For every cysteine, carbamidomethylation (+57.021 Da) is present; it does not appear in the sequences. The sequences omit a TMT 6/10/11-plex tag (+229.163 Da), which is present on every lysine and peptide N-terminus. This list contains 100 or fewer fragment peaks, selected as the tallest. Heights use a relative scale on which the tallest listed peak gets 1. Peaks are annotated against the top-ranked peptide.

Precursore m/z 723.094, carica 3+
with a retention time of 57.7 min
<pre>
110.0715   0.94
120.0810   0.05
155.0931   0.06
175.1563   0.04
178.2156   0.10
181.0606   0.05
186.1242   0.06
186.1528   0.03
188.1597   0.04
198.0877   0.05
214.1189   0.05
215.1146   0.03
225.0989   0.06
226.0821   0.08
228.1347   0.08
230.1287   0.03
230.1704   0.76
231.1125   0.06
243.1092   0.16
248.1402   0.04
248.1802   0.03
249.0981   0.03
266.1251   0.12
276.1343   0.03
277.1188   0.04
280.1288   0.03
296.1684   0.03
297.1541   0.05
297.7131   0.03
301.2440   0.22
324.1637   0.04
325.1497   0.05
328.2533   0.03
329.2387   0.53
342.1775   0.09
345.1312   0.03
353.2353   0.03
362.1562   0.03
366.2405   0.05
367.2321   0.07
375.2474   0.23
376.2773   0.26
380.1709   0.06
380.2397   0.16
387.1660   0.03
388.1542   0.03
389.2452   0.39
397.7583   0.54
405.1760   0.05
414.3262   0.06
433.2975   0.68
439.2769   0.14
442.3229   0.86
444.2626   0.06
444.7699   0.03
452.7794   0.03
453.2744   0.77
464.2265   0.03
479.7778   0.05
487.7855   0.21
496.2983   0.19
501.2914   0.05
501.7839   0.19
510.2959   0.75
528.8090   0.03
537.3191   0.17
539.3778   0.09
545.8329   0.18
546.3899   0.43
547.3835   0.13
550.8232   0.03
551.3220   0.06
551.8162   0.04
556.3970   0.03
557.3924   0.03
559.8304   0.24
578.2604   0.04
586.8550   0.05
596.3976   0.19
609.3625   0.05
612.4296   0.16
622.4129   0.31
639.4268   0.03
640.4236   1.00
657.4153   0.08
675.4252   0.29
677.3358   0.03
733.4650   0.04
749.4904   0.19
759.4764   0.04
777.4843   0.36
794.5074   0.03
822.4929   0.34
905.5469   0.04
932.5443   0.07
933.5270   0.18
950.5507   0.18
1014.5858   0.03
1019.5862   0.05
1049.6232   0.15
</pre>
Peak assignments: y_1 = 376.28, y_2 = 433.30, y_4 = 675.43, y_5 = 822.49, y_6 = 950.55, y_7 = 1049.62, b_1 = 329.24, b_2 = 442.32, b_3 = 539.38, b_4 = 640.42, b_5 = 777.48, b_5 2+ = 389.25, b_6 = 905.55, b_6 2+ = 453.27, b_7 = 1019.59, b_7 2+ = 510.30, b_8 2+ = 559.83, b_9 2+ = 609.36, y_4-H2O = 657.42, y_6-H2O = 932.54, y_6-NH3 = 933.53, b_4-H2O = 622.41, b_5-H2O = 759.48, b_5-H2O 2+ = 380.24, b_7-H2O 2+ = 501.29, b_7-NH3 2+ = 501.78, b_8-H2O 2+ = 550.82, b_8-NH3 2+ = 551.32, a_1 = 301.24, a_2 = 414.33, a_4 = 612.43, a_5 = 749.49, int(NV-CO) = 186.12, int(NV) = 214.12, int(QN-CO) = 215.11, int(VQ) = 228.13, int(QN) = 243.11, int(QF-CO) = 248.14, int(HQ) = 266.13, int(QF) = 276.13, int(FE) = 277.12, int(QNV) = 342.18, int(HQN) = 380.17, int(QFE-H2O) = 387.17, int(QFE) = 405.18, int(PTHQ) = 464.23, int(PTHQNV) = 677.34, H immonium = 110.07, F immonium = 120.08, tag ion = 230.17
Best hit: VLPTHQNVVQFELGK [confident]
Calculated mass: 2166.2567 Da
Bond coverage: 13 of 14
Organism: Mus musculus
Precursor neutral mass: 2166.260 Da
Termini: one end was not made by the enzyme
Residues the ladder does not order: E12-L13

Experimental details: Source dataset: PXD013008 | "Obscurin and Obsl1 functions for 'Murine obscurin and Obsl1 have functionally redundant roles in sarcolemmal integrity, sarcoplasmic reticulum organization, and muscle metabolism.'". Origin (species): Mus musculus. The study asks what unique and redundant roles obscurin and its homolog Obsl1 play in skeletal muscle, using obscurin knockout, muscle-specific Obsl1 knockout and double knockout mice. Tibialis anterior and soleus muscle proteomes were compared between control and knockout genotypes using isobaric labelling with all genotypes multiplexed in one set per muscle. Experimental condition: run type: fraction series; material: soleus muscle. The peptides result from digestion with trypsin. The spectra come from LTQ Orbitrap Elite, and fragmentation was by HCD.